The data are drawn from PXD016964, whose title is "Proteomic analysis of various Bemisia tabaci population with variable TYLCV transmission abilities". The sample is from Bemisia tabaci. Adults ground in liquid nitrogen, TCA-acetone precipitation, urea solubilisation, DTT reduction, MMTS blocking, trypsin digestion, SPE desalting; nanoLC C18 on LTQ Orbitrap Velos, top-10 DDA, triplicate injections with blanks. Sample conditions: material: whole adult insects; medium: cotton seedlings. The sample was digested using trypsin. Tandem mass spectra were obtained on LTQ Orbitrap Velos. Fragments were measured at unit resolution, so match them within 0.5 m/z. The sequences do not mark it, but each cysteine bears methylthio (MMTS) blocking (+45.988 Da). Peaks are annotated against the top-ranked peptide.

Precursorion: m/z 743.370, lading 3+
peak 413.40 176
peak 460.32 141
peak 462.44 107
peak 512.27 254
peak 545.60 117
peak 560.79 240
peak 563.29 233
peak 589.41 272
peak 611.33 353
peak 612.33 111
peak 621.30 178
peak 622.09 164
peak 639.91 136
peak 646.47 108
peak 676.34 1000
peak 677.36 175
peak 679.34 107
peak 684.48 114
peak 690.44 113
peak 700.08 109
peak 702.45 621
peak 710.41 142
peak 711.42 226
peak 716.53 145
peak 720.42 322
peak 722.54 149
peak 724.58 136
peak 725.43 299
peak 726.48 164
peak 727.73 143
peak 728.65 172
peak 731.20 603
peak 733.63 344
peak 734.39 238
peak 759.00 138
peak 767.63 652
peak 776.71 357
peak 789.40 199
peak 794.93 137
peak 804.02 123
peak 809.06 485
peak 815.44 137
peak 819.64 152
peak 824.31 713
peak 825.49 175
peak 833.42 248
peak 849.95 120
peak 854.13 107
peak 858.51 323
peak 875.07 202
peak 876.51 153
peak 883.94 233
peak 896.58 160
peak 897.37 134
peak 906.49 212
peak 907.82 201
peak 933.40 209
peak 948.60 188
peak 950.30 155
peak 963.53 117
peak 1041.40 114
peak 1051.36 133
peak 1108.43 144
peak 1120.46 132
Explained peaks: 563.29 -> y5, 676.34 -> y6 +L, 789.40 -> y7 +I, 876.51 -> y8 +S, 1120.46 -> y10 +PF, 560.79 -> y10++, 589.41 -> y11++ +G, 639.91 -> y12++ +T, 690.44 -> y13++ +T, 702.45 -> b6, 950.30 -> b8 +FT, 1051.36 -> b9 +T, 1108.43 -> b10 +G, 720.42 -> b13++ +PFS, 776.71 -> b14++ +I, 833.42 -> b15++ +L, 933.40 -> b8-NH3, 883.94 -> b16++ or y16-H2O++, 948.60 -> b17++ or y17-H2O++, 1041.40 -> b19++ or y19-H2O++, 677.36 -> y6 isotope
Best match: KGEEEEFTTGPFSILTESVK (prob. 99%)
Modifications: none
Elemental formula: C99H154N22O36
Calculated monoisotopic mass: 2227.0896 Da
Intensity explained: 37%
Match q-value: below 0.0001
From protein: Small nuclear ribonucleoprotein Sm D2 (BEMITA_LOCUS9080, A0A9P0AEX8)
Residues: 7-26
Measured neutral mass: 2227.088 Da
Stretches of unproven order: K1-E6, P11-F12, T16-K20